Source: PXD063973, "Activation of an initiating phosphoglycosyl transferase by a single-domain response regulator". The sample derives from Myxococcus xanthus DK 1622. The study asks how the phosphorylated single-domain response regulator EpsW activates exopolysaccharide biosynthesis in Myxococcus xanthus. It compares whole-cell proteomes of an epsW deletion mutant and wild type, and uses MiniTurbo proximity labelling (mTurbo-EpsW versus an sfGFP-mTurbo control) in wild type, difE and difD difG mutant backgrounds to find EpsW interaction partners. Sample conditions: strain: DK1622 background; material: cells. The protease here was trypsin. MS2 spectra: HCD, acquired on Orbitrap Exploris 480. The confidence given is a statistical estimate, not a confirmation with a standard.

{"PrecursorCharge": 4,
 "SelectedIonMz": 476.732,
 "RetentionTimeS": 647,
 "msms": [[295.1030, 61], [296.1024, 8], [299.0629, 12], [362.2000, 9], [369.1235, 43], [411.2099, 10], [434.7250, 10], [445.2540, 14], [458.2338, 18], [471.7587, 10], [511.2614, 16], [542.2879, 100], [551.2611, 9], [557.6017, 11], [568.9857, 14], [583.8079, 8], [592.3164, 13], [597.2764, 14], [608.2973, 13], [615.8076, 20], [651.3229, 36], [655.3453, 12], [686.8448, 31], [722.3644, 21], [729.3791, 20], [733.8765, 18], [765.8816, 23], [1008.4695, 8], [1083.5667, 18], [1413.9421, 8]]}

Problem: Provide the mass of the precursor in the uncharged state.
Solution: The expression (m/z − 1.00728) × 4 evaluates to 1902.899 Da.

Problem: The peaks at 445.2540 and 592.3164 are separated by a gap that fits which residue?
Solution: The two peaks differ by 147.0624; this matches phenylalanine (F), residue mass 147.0684.

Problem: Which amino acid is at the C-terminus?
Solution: That is arginine (R).

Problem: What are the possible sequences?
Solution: SQGTSAAAM(ox)PEKHFQAAR, probability 99%

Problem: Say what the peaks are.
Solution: 445.25 y4, 592.32 y5, 729.38 y6, 1083.57 y9, 542.29 y9^2+, 615.81 y10^2+, 651.32 y11^2+, 686.84 y12^2+, 458.23 y12^3+, 722.36 y13^2+, 765.88 y14^2+, 583.81 y10-CH4SO^2+, 733.88 y14-CH4SO^2+

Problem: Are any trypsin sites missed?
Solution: Yes; the enzyme missed 1, after K12.

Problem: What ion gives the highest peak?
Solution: The peak at m/z 542.2879 is assigned to y9^2+, which represents the last 9 residues (PEKHFQAAR), charge 2+.

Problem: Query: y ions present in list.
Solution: y4, y5, y6, y9, y10, y11, y12, y13 and y14.